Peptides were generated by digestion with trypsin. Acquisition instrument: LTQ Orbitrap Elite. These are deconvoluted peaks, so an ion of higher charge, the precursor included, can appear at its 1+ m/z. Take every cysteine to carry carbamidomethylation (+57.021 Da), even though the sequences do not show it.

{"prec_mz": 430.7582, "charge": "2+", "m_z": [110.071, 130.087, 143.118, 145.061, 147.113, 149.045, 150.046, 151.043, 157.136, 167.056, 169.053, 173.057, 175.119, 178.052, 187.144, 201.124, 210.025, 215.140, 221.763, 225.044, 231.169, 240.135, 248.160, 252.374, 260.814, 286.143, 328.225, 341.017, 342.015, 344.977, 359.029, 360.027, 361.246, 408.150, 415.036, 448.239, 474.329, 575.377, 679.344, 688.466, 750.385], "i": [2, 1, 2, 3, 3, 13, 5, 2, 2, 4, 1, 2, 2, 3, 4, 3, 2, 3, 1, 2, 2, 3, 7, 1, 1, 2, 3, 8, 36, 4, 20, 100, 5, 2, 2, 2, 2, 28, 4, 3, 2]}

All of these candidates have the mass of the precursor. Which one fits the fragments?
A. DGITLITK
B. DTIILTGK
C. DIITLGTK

A
Match counts for b and y ions: 8 for A, 1 for B and 2 for C.

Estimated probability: 99%
Fragment annotation:
| m/z | ion |
|---|---|
| 575.377 | y5 |
| 248.160 | y2 |
| 361.246 | y3 |
| 147.113 | y1 |
| 145.061 | a2 |
| 688.466 | y6 |
| 173.057 | b2 |
| 286.143 | b3 |
| 474.329 | y4 |
| 130.087 | y1-NH3 |